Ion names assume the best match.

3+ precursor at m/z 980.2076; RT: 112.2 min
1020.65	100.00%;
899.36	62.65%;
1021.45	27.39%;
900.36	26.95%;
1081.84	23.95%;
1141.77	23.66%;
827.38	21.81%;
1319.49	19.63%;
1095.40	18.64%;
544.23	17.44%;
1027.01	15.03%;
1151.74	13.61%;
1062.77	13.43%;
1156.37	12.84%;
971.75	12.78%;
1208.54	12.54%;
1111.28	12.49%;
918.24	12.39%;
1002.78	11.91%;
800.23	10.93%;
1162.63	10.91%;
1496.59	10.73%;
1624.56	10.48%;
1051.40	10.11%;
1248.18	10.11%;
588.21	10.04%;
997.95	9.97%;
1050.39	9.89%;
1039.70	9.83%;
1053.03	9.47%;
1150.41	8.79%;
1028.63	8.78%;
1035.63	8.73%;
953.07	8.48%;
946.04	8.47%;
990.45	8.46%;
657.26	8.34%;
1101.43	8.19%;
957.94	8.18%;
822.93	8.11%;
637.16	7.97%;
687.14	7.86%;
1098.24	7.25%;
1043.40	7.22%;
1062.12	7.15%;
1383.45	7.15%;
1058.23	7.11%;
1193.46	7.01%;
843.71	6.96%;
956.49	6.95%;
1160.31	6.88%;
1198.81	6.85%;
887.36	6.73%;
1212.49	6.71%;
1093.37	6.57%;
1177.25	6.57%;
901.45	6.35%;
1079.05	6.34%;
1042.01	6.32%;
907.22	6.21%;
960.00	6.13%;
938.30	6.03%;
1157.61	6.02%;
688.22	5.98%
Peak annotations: 544.23: y4 | 657.26: y5 | 827.38: y7 | 990.45: y8 | 971.75: y18^2+ | 1020.65: y19^2+ | 1151.74: y21^2+ | 1208.54: y22^2+ | 637.16: b6 | 800.23: b7 | 899.36: b8 | 1156.37: b11 | 918.24: b18^2+ | 1141.77: b22^2+ | 900.36: b8 iso1
Match: IVPVDIYVPGCPPTAEALLYGILQLQR
Chance of being right: 90%
Chemical formula: C137H220N32O37S | Theoretical neutral mass: 2937.6038 Da | Mass error: -1.0 ppm | Intensity explained: 43% | Residues whose order the peaks leave open: I1-D5, G10-C11, P12-L18, G21-I22, Q24-R27

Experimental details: The sample was digested using trypsin. The experiment used CID for fragmentation. Fragments were measured at unit resolution, so match them within 0.5 m/z.